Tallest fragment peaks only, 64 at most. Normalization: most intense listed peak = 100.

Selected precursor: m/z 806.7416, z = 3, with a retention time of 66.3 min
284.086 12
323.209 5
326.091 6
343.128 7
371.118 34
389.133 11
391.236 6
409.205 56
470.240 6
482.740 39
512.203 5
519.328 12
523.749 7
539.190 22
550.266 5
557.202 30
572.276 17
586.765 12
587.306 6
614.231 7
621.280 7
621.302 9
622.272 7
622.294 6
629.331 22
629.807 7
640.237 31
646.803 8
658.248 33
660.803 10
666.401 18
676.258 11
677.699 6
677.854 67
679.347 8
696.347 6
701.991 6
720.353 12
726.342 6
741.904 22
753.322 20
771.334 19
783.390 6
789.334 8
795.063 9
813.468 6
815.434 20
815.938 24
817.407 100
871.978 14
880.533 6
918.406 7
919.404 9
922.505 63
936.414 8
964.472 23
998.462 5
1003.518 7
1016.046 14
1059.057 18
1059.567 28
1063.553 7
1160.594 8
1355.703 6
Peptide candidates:
1. (cam)-EDSWTLFKPPPVFPVDNSSAK (0.45)
2. ED(cam)SWTLFKPPPVFPVDNSSAK (0.15)
3. E(cam)DSWTLFKPPPVFPVDNSSAK (0.10)
Localization is not certain.
Peak annotations (best match): y6 621.28 | y7 720.35 | y8 817.41 | y8++ 409.21 | y9 964.47 | y9++ 482.74 | y10 1063.55 | y11 1160.59 | y12++ 629.33 | y13++ 677.85 | y14++ 741.90 | y15++ 815.43 | y16++ 871.98 | y17++ 922.51 | y19++ 1059.06 | b3 389.13 | b5 676.26 | b6 789.33 | b7 936.41 | b10++ 629.81 | b2-H2O 284.09 | b3-H2O 371.12 | b4-H2O 557.20 | b5-H2O 658.25 | b6-H2O 771.33 | b7-H2O 918.41 | b8-H2O++ 523.75 | b9-H2O++ 572.28 | b10-NH3++ 621.30 | KPP internal 323.21 | PPPV internal 391.24 | y15++ M+1 815.94 | y19++ M+1 1059.57

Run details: organism=Homo sapiens. Digestion was done with trypsin.